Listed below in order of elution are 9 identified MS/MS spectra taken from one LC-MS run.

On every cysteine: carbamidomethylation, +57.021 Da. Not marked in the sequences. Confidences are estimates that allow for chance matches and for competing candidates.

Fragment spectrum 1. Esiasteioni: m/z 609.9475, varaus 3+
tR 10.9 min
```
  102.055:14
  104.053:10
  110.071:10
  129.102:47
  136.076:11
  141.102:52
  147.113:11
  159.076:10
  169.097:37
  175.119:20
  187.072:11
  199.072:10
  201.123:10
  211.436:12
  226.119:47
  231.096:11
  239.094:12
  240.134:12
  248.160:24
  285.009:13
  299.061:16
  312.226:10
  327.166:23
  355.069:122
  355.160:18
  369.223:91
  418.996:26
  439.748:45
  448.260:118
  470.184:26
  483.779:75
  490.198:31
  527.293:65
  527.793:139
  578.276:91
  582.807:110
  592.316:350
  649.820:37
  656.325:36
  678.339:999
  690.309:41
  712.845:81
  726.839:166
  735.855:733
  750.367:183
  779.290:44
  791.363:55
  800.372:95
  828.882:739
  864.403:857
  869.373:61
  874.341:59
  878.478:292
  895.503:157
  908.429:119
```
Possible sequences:
1. MDDKTVTESAATSNETK, 90%
Mods: none | Precursor mass error: +0.2 ppm | Backbone bonds with an ion: 8 of 16
Assignments: 750.367 -> y7, 908.429 -> y9, 578.276 -> y5, 791.363 -> b7, 129.102 -> y1-H2O, 690.309 -> b6, 490.198 -> b4, 248.160 -> y2, 102.055 -> imm E, 147.113 -> y1, 104.053 -> imm M

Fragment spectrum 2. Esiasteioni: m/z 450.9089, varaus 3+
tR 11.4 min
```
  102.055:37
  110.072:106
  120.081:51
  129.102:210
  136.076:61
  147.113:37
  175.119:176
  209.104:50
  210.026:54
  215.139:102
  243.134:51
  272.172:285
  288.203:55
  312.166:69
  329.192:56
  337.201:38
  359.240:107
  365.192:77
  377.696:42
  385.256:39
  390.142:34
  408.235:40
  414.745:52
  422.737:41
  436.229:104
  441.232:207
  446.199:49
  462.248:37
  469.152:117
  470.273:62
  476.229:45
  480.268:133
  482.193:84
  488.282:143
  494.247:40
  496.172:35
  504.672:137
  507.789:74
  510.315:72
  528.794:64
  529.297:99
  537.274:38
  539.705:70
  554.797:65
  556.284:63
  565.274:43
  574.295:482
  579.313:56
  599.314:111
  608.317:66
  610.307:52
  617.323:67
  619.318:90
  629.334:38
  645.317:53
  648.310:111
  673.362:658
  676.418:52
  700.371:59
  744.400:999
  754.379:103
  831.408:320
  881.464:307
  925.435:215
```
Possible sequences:
1. LEAGVHAVSGTPGR, 99%
Mods: none | Precursor mass error: -0.2 ppm | Backbone bonds with an ion: 8 of 13
Assignments: 744.400 -> y8, 673.362 -> y7, 574.295 -> y6, 881.464 -> y9, 441.232 -> y9(2+), 175.119 -> y1, 110.072 -> imm H, 215.139 -> a2, 619.318 -> y13(2+), 365.192 -> internal AGVH, 312.166 -> y3-NH3, 554.797 -> y12(2+), 556.284 -> y6-H2O, 329.192 -> y3, 610.307 -> y13-H2O(2+), 243.134 -> b2, 209.104 -> internal HA, 102.055 -> imm E

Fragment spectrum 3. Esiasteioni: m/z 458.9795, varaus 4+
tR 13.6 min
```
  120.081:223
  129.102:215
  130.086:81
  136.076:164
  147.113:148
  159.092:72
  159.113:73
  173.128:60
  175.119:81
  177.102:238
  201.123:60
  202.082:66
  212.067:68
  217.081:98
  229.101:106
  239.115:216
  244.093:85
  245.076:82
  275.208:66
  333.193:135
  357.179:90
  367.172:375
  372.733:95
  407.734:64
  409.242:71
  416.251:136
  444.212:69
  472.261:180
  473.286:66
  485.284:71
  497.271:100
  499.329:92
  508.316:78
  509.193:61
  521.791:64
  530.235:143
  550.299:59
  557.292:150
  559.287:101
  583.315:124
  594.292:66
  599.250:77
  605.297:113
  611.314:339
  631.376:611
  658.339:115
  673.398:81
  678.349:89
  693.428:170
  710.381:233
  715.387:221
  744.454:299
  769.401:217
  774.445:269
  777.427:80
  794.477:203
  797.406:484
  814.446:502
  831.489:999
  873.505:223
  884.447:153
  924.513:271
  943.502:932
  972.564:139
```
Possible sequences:
1. THQYSSSVEVRPEWK, 99%
Mods: none | Precursor mass error: +2.0 ppm | Backbone bonds with an ion: 10 of 14
Assignments: 943.502 -> y7, 814.446 -> y6, 367.172 -> b3, 715.387 -> y5, 239.115 -> b2, 129.102 -> y1-H2O, 472.261 -> y7(2+), 136.076 -> imm Y, 147.113 -> y1, 530.235 -> b4, 333.193 -> y2, 559.287 -> y4, 130.086 -> y1-NH3, 599.250 -> b5-H2O, 159.092 -> imm W, 407.734 -> y6(2+), 521.791 -> y8(2+)

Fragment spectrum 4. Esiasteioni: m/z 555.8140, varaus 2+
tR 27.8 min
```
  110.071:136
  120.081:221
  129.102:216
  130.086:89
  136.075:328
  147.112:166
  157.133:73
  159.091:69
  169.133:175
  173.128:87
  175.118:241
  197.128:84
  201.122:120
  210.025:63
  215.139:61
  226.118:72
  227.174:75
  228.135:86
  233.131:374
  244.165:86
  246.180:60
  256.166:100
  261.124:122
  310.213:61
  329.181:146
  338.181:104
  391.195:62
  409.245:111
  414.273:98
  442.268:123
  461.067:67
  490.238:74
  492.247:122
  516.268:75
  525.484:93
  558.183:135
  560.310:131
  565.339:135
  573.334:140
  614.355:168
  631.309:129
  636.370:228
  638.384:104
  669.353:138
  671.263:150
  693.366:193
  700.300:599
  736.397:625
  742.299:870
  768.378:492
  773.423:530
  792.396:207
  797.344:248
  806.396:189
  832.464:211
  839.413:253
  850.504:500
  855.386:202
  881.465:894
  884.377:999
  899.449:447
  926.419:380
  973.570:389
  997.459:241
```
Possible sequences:
1. M(ox)ILTNLYVK, 90%
Mods: oxidation on M1 | Precursor mass error: -1.8 ppm | Backbone bonds with an ion: 5 of 8
Assignments: 850.504 -> y7, 233.131 -> a2, 136.075 -> imm Y, 636.370 -> y5, 129.102 -> y1-H2O, 147.112 -> y1, 261.124 -> b2, 409.245 -> y3, 638.384 -> b6-CH4SO, 130.086 -> y1-NH3, 197.128 -> b2-CH4SO, 310.213 -> b3-CH4SO, 246.180 -> y2

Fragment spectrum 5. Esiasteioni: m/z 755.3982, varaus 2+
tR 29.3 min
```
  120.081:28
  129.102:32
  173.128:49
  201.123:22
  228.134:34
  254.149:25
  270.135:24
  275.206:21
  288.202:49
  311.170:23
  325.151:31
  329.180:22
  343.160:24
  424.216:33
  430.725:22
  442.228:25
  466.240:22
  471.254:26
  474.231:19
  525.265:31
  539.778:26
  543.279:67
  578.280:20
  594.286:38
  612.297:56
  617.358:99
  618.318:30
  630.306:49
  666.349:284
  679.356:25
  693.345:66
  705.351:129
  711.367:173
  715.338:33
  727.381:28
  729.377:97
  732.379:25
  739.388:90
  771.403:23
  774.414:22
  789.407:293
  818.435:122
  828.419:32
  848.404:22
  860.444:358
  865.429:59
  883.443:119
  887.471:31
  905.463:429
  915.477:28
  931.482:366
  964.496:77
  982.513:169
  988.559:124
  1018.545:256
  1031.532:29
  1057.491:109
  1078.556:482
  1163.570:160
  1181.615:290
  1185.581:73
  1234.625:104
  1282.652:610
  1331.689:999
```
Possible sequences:
1. VQTYLSLSSQDIR, 99%
Mods: none | Precursor mass error: -1.1 ppm | Backbone bonds with an ion: 8 of 12
Assignments: 1282.652 -> y11, 905.463 -> y8, 1181.615 -> y10, 1018.545 -> y9, 705.351 -> y6, 818.435 -> y7, 288.202 -> y2, 228.134 -> b2, 618.318 -> y5, 311.170 -> b3-H2O, 329.180 -> b3, 474.231 -> b4-H2O
Likely interfering peptide: TVPGSTVTSVPGVFAAGDVQDKK, 3+, precursor 754.06. Ions: 201.123 -> b2, 275.206 -> y2, 442.228 -> b5, 543.279 -> b6, 617.358 -> y5, 789.407 -> y7, 860.444 -> y8, 931.482 -> y9, 1078.556 -> y10, 1331.689 -> y13

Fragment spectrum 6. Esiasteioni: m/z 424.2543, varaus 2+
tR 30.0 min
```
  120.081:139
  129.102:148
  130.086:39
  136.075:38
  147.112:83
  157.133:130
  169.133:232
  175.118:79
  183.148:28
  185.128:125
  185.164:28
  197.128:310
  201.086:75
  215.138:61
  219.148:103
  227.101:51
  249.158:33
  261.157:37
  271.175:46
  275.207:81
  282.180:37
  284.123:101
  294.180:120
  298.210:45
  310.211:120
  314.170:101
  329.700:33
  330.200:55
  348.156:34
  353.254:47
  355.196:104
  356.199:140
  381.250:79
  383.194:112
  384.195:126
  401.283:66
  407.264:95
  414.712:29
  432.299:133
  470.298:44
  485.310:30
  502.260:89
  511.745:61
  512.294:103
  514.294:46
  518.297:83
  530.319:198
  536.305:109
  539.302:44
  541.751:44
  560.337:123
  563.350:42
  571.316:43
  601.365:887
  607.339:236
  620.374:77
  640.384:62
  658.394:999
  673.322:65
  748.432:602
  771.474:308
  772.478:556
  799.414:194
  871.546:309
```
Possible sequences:
1. VFAELLR, 90%
Mods: none | Precursor mass error: -2.7 ppm | Backbone bonds with an ion: 4 of 6
Assignments: 601.365 -> y5, 748.432 -> y6, 120.081 -> imm F, 219.148 -> a2, 314.170 -> internal AEL, 175.118 -> y1, 401.283 -> y3, 271.175 -> y2-NH3, 348.156 -> internal FAE

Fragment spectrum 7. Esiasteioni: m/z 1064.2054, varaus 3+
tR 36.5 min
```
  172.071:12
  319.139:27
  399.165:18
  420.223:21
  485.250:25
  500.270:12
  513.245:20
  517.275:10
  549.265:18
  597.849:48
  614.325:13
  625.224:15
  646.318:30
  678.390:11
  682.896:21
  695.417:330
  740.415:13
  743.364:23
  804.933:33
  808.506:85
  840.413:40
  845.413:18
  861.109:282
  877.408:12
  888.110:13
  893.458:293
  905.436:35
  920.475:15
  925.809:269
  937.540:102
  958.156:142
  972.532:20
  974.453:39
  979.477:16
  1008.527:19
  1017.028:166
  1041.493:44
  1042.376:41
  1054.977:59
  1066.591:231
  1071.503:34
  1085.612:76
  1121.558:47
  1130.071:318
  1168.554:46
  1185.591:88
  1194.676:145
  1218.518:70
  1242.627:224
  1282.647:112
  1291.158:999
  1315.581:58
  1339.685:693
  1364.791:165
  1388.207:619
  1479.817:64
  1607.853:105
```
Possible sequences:
1. GNFPPPPPQPEPNVDENGIKEELPPVVQR, 99%
Mods: none | Precursor mass error: -4.7 ppm | Backbone bonds with an ion: 15 of 28
Assignments: 1291.158 -> y23(2+), 1339.685 -> y24(2+), 1388.207 -> y25(2+), 695.417 -> y6, 1130.071 -> y20(2+), 1066.591 -> y9, 1242.627 -> y22(2+), 1017.028 -> y18(2+), 1364.791 -> y12, 1194.676 -> y10, 958.156 -> y26(3+), 1282.647 -> y23-NH3(2+), 1607.853 -> y14, 937.540 -> y8, 1185.591 -> y21-NH3(2+), 808.506 -> y7, 597.849 -> y10(2+), 1121.558 -> y20-NH3(2+), 646.318 -> internal PPPQPE, 319.139 -> b3, 485.250 -> a5, 682.896 -> y12(2+), 420.223 -> internal PPPQ, 513.245 -> b5, 1008.527 -> y18-NH3(2+), 549.265 -> internal PPQPE, 399.165 -> b4-NH3, 614.325 -> internal PPPPPQ, 500.270 -> internal IKEE, 172.071 -> b2, 678.390 -> y6-NH3, 517.275 -> internal PPPPQ

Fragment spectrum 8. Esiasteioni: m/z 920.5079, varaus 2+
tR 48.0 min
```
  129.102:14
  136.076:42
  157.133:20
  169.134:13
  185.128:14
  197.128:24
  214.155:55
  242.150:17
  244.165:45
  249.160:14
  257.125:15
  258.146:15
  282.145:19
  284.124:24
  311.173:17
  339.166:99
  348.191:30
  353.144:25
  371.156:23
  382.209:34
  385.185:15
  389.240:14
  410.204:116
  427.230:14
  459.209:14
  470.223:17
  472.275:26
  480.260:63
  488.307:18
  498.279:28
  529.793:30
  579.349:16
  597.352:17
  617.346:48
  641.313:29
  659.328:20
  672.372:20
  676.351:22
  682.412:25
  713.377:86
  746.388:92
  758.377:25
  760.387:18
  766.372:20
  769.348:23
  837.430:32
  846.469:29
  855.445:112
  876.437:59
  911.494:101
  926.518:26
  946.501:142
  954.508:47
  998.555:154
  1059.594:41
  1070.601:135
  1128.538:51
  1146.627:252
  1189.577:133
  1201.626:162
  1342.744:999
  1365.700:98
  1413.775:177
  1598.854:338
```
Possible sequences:
1. QIGGAAPVSLTVEEVLEK, 99%
Mods: none | Precursor mass error: +1.3 ppm | Backbone bonds with an ion: 10 of 17
Assignments: 1342.744 -> y12, 1598.854 -> y16, 1146.627 -> y10, 1413.775 -> y13, 946.501 -> y8, 410.204 -> b5-NH3, 911.494 -> p-H2O(2+), 339.166 -> b4-NH3, 746.388 -> y6, 480.260 -> b6-H2O, 214.155 -> a2, 617.346 -> y5, 1059.594 -> y9, 197.128 -> internal PV, 282.145 -> b3-NH3, 488.307 -> y4, 242.150 -> b2, 257.125 -> internal GGAA, 258.146 -> y2-H2O, 427.230 -> b5, 389.240 -> y3, 129.102 -> y1-H2O, 459.209 -> internal TVEE, 169.134 -> internal PV-CO

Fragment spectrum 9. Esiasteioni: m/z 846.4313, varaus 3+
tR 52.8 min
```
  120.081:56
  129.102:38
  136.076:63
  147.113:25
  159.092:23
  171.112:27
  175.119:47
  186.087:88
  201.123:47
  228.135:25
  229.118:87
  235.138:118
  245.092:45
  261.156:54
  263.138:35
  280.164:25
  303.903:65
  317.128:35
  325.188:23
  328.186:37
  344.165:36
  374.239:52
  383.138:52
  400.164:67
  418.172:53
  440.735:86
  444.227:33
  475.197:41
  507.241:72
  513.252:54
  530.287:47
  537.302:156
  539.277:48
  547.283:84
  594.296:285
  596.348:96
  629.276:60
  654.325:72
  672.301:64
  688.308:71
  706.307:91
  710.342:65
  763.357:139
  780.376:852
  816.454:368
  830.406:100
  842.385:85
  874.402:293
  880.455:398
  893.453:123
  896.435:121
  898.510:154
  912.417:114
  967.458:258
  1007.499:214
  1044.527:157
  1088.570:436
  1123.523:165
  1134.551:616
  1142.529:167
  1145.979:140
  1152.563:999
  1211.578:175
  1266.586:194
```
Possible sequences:
1. ANMTIANNVTELIGNTPM(ox)VYLNK, 90%
Mods: oxidation on M18 | Precursor mass error: +2.2 ppm | Backbone bonds with an ion: 9 of 22
Assignments: 1152.563 -> y10, 1134.551 -> y10-H2O, 1088.570 -> y10-CH4SO, 880.455 -> y7, 1142.529 -> b11-NH3, 537.302 -> y4, 912.417 -> b9-NH3, 186.087 -> b2, 440.735 -> y7(2+), 400.164 -> b4-H2O, 136.076 -> imm Y, 513.252 -> b5-H2O, 261.156 -> y2, 418.172 -> b4, 374.239 -> y3, 539.277 -> y9-H2O(2+), 129.102 -> y1-H2O, 344.165 -> internal PM(ox)V, 317.128 -> b3, 147.113 -> y1

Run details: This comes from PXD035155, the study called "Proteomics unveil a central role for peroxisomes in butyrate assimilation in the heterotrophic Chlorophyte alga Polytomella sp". The sample comes from Polytomella sp. SAG 198.80. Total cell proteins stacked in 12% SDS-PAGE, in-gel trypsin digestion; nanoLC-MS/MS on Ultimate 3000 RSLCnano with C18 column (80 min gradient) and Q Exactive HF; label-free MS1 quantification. Conditions of this sample: strain: SAG 198.80; material: cells; medium: HBP medium with butyrate (1 gC/L); time: exponential growth phase. Digestion protease: trypsin. Instrument of acquisition: Q Exactive HF.